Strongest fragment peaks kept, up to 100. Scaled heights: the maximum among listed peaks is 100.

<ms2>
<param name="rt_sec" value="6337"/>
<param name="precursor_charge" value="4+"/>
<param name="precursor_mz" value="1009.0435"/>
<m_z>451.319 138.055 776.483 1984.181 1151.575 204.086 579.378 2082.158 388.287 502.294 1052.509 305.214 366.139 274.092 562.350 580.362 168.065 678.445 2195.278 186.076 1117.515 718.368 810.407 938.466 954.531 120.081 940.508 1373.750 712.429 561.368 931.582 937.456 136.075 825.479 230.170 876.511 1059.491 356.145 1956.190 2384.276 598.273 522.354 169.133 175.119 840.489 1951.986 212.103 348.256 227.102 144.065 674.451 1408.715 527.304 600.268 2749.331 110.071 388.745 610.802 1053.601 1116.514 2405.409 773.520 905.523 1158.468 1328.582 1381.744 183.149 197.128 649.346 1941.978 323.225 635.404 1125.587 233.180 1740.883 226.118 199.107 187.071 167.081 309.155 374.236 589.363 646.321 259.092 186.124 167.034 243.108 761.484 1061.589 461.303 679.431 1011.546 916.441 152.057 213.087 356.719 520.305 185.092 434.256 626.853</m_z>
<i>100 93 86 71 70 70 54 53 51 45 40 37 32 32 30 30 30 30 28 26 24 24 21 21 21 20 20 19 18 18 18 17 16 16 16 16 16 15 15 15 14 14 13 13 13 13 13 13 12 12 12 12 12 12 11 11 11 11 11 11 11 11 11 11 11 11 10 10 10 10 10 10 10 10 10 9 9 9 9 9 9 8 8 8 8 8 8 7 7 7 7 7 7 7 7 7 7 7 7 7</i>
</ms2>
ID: (tmtpro)-S(ph)QPLQNVSAVLQK(tmtpro)PNPLYNQNADM(ox)VQK(tmtpro) (near certain)
Intensity explained: 46%; Bond coverage: 16 of 26; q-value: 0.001; Observed mass: 4032.145 Da
Peak annotations: [(136.075, "Imm-Y"), (305.214, "cleaved tag"), (309.155, "int(PNP)"), (451.319, "y1+"), (502.294, "b2-H3PO4+"), (561.368, "y2-H2O+"), (562.350, "y2-NH3+"), (579.378, "y2+"), (600.268, "b2+"), (674.451, "int(LQK(tmtpro))"), (678.445, "y3+"), (712.429, "b4-H3PO4+"), (761.484, "y4-CH4SO+"), (773.520, "int(VLQK(tmtpro))"), (810.407, "b4+"), (825.479, "y4+"), (840.489, "b5-H3PO4+"), (876.511, "y5-CH4SO+"), (938.466, "b5+"), (940.508, "y5+"), (954.531, "b6-H3PO4+"), (1011.546, "y6+"), (1052.509, "b6+"), (1053.601, "b7-H3PO4+"), (1061.589, "y7-CH4SO+"), (1125.587, "y7+"), (1151.575, "b7+"), (1381.744, "b19-H2O++"), (1408.715, "b10+"), (1740.883, "y12+"), (1951.986, "y14+"), (1984.181, "b13-H3PO4+"), (2082.158, "b13+"), (2195.278, "b15-H3PO4+"), (2384.276, "y15+"), (2405.409, "b17-H3PO4+")]

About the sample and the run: Sample origin: Rattus norvegicus. The sample: material: hippocampus; time: aged (70 weeks old at start); extract: phosphopeptide enrichment; tmt mix: ethanol gavage and water gavage rats; fraction: 11. Digested with trypsin. What were the spectra measured on? Q Exactive HF.